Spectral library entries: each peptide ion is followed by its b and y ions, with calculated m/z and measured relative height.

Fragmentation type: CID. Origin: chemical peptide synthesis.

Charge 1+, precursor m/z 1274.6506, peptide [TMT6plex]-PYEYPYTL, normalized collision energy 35
490.286 13 b2
619.329 75 b3
656.329 1 y5
782.392 100 b4
879.445 7 b5
1042.508 22 b6
1143.556 32 b7

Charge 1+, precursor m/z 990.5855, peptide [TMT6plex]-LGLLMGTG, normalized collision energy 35
343.254 10 b1
400.276 21 b2
513.360 58 b3
626.444 100 b4
757.484 89 b5
814.506 44 b6
915.553 65 b7

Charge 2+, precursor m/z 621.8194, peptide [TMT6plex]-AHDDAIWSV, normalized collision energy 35
205.118 2 y2
334.664 2 b4++
370.182 14 b5++
391.198 19 y3
426.724 30 b6++
438.266 1 b2
504.282 3 y4
519.764 100 b7++
553.293 5 b3
563.280 55 b8++
668.320 3 b4
739.357 10 b5
852.441 88 b6
1038.521 8 b7

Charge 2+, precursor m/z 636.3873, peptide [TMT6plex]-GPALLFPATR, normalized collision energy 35
276.167 2 y2
287.192 21 b1
384.244 6 b2
409.250 4 y7++
444.257 30 y4
444.769 5 y8++
455.282 17 b3
568.366 43 b4
591.325 22 y5
681.450 72 b5
704.409 27 y6
817.493 13 y7
828.518 100 b6
888.530 3 y8
925.571 2 b7
985.583 45 y9
996.608 13 b8
1097.656 16 b9

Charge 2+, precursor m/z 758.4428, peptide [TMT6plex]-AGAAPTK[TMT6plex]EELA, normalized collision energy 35
301.207 11 b1
358.229 9 b2
429.266 25 b3
461.224 1 y4
500.303 25 b4
508.795 1 y7++
528.334 11 b7++
544.313 3 y8++
579.832 5 y9++
592.856 28 b8++
597.356 5 b5
608.343 10 y10++
657.377 93 b9++
698.403 11 b6
713.919 100 b10++
818.482 4 y5
919.530 3 y6
1016.583 36 y7
1055.661 1 b7
1087.620 14 y8
1158.657 4 y9
1215.678 13 y10

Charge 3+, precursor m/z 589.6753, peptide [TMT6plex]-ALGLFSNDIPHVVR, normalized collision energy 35
175.119 1 y1
255.661 6 y4++
274.187 4 y2
301.207 2 b1
304.187 24 y5++
360.729 9 y6++
373.256 8 y3
414.291 3 b2
418.243 1 y7++
471.313 11 b3
475.264 3 y8++
510.315 9 y4
518.780 8 y9++
584.397 15 b4
607.367 100 y5
697.885 6 b11++
720.452 7 y6
731.465 25 b5
733.909 2 y13++
747.419 8 b12++
796.954 11 b13++
818.497 7 b6
835.478 5 y7
932.540 2 b7
949.521 3 y8
1036.553 2 y9
1047.567 22 b8
1160.651 9 b9

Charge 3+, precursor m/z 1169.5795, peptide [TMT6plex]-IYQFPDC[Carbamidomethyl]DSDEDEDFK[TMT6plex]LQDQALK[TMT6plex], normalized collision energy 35
343.254 4 b1
376.276 19 y1
489.360 7 y2
506.318 9 b2
560.397 6 y3
634.376 17 b3
688.456 37 y4
701.445 4 y8++
774.979 57 y9++
781.445 20 b4
803.482 6 y5
832.493 13 y10++
878.497 4 b5
897.014 37 y11++
931.541 13 y6
954.528 11 y12++
993.524 37 b6
1019.049 31 y13++
1044.625 15 y7
1076.562 9 y14++
1120.078 74 y15++
1153.555 13 b7
1177.592 2 y16++
1232.057 9 b16++
1257.607 43 y17++
1268.582 28 b8
1288.599 17 b17++
1315.121 6 y18++
1352.628 11 b18++
1355.614 6 b9
1363.647 54 y19++
1401.883 11 y8
1410.142 100 b19++
1437.181 13 y20++
1470.641 20 b10
1474.171 4 b20++
1501.210 4 y21++
1509.689 17 b21++
1548.951 9 y9
1566.231 15 b22++
1582.742 35 y22++
1599.683 6 b11
1663.978 2 y10
1714.710 15 b12
1793.021 6 y11
1843.753 4 b13
1908.048 2 y12
1958.780 24 b14

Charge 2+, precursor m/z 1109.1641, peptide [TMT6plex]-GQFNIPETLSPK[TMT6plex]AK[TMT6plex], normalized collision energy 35
376.276 3 y1
415.250 4 b2
447.313 2 y2
562.319 4 b3
601.897 1 y7++
676.362 46 b4
714.945 7 y9++
771.487 2 y10++
789.446 48 b5
804.571 1 y3
828.508 1 y11++
886.011 3 b12++
886.498 3 b6
901.624 31 y4
921.530 4 b13++
966.072 1 y13++
988.656 19 y5
1015.541 8 b7
1101.740 2 y6
1116.589 3 b8
1202.787 10 y7
1229.673 10 b9
1316.705 12 b10
1331.830 3 y8
1428.883 100 y9
1541.967 6 y10
1656.010 5 y11
1771.015 2 b12
1803.078 3 y12
1842.053 4 b13

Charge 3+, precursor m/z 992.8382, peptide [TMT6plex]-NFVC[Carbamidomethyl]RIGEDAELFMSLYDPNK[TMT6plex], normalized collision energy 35
344.213 3 b1
376.276 17 y1
433.234 2 y5++
453.745 2 b5++
489.777 5 y6++
490.319 7 y2
491.282 2 b2
533.293 2 y7++
538.797 1 b7++
587.371 80 y3
590.350 4 b3
598.813 6 y8++
603.319 6 b8++
660.832 20 b9++
672.347 3 y9++
696.351 3 b10++
702.398 15 y4
728.889 4 y10++
750.381 3 b4
760.872 10 b11++
793.410 4 y11++
817.414 18 b12++
865.462 22 y5
886.442 3 y13++
890.948 17 b13++
906.482 4 b5
950.964 13 y14++
956.468 37 b14++
978.546 18 y6
979.474 5 y15++
999.984 7 b15++
1019.566 4 b6
1056.526 17 b16++
1065.578 12 y7
1076.587 2 b7
1138.058 20 b17++
1194.082 3 y18++
1195.572 100 b18++
1196.618 38 y8
1205.630 2 b8
1243.616 4 y19++
1301.119 7 b20++
1317.151 5 y20++
1320.657 4 b9
1343.687 6 y9
1391.694 1 b10
1456.771 3 y10
1520.736 1 b11
1633.821 2 b12
1656.850 6 y12
1780.889 1 b13

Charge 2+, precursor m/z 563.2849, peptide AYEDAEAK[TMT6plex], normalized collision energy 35
235.108 7 b2
364.150 8 b3
376.276 78 y1
381.713 2 y5++
446.235 19 y6++
447.313 100 y2
479.177 15 b4
527.766 6 y7++
550.214 35 b5
576.355 49 y3
647.393 13 y4
679.257 60 b6
750.294 47 b7
762.419 20 y5
891.462 11 y6

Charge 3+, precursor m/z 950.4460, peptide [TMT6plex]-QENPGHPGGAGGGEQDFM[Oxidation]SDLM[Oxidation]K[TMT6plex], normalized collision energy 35
376.276 10 y1
487.271 10 b2
523.311 5 y2
523.764 5 b8++
552.275 5 b9++
587.794 15 b10++
601.314 25 b3
616.305 10 b11++
636.395 15 y3
644.815 10 b12++
737.847 15 b14++
751.422 5 y4
755.389 20 b5
801.877 20 b15++
838.454 10 y5
859.390 55 b16++
892.447 100 b6
902.408 10 y15++
930.919 5 y16++
932.924 20 b17++
979.445 80 y17++
985.490 5 y6
1006.442 10 b18++
1046.522 15 b8
1107.471 25 b20++
1125.012 15 y20++
1132.558 20 y7
1164.013 15 b21++
1182.033 5 y21++
1237.531 5 b22++
1247.585 5 y8
1375.644 10 y9

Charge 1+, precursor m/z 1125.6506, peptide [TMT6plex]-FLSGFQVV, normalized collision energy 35
377.239 6 b1
490.323 11 b2
577.355 11 b3
634.376 11 b4
749.419 1 y7
781.445 30 b5
909.503 87 b6
1008.572 100 b7